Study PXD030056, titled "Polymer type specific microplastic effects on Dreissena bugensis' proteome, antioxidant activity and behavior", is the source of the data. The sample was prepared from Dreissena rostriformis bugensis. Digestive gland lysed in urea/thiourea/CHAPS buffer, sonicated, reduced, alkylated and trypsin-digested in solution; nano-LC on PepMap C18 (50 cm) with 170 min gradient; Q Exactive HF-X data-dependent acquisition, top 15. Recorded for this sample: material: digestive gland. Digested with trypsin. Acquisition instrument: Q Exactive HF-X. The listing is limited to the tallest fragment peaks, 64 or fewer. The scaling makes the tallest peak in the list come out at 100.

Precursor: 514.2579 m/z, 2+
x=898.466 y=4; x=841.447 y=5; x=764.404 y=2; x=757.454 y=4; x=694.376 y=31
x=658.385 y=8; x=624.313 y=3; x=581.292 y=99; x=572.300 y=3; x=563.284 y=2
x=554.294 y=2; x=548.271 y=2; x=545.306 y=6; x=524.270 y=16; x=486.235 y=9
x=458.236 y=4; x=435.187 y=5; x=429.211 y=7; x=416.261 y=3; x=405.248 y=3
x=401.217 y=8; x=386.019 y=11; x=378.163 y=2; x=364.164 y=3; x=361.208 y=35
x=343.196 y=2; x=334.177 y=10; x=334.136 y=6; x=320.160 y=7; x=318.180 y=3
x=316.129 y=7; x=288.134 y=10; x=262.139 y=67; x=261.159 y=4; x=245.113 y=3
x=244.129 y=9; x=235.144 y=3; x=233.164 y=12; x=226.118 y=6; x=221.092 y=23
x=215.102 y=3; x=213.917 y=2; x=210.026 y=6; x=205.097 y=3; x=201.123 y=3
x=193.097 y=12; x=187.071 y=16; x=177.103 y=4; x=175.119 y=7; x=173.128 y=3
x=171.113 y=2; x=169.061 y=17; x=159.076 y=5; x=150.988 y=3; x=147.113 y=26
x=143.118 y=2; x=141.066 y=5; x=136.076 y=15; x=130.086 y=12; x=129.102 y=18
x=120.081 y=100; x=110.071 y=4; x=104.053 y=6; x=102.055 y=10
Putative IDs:
1. EGFLGYVDK (0.99)
PTMs: none; Chemical formula: C48H70N10O15; Calculated monoisotopic mass: 1026.5022 Da; Error: -0.9 ppm; Intensity explained: 84%; Observed mass: 1026.501 Da; Residues whose order the peaks leave open: none
Assigned peaks: [(120.08, "imm(F)"), (581.29, "y5"), (262.14, "y2"), (361.21, "y3"), (694.38, "y6"), (147.11, "y1"), (221.09, "internal GY"), (129.10, "y1-H2O"), (169.06, "b2-H2O"), (187.07, "b2"), (524.27, "y4"), (136.08, "imm(Y)"), (193.10, "internal GY-CO"), (233.16, "internal FL-CO"), (130.09, "y1-NH3"), (334.18, "internal LGY"), (102.06, "a1"), (486.24, "b5-H2O"), (244.13, "y2-H2O"), (316.13, "b3-H2O"), (320.16, "internal GYV"), (429.21, "b4-H2O"), (334.14, "b3"), (435.19, "internal GYVD"), (841.45, "y7"), (159.08, "a2"), (177.10, "internal GF-CO"), (898.47, "y8"), (261.16, "internal FL"), (318.18, "internal GFL"), (245.11, "y2-NH3"), (205.10, "internal GF"), (215.10, "internal VD"), (171.11, "internal LG"), (378.16, "internal YVD"), (343.20, "y3-H2O"), (563.28, "y5-H2O"), (143.12, "internal LG-CO")]